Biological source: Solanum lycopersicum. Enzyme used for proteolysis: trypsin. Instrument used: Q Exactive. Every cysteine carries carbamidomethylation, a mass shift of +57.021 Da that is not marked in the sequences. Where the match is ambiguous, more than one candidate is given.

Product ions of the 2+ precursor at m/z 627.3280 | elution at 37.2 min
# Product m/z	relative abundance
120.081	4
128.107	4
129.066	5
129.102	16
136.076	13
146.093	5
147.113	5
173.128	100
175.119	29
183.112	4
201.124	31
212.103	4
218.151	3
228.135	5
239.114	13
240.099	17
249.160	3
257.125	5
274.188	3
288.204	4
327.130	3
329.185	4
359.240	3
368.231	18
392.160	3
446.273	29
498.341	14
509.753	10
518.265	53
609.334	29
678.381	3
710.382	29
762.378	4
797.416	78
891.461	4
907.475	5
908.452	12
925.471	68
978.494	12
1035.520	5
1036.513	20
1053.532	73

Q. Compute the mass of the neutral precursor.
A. First m/z − 1.00728, then × 2: 1252.641 Da.

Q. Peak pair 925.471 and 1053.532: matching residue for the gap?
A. The step is 128.061; glutamine (Q) has residue mass 128.059 and matches it.

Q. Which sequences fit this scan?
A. TVQQSTYSAIR - very high, 99%

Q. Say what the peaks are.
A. 175.12 = y1, 288.20 = y2, 359.24 = y3, 446.27 = y4, 609.33 = y5, 710.38 = y6, 797.42 = y7, 925.47 = y8, 1053.53 = y9, 201.12 = b2, 329.19 = b3, 907.48 = y8-H2O, 908.45 = y8-NH3, 1035.52 = y9-H2O, 1036.51 = y9-NH3, 518.27 = y9-H2O++, 183.11 = b2-H2O, 173.13 = a2, 228.14 = int VQ, 257.13 = int QQ, 136.08 = Y immonium

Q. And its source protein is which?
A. Uncharacterized protein (A0A3Q7EDZ1), residues 24 to 34.

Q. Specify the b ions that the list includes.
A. b2 and b3.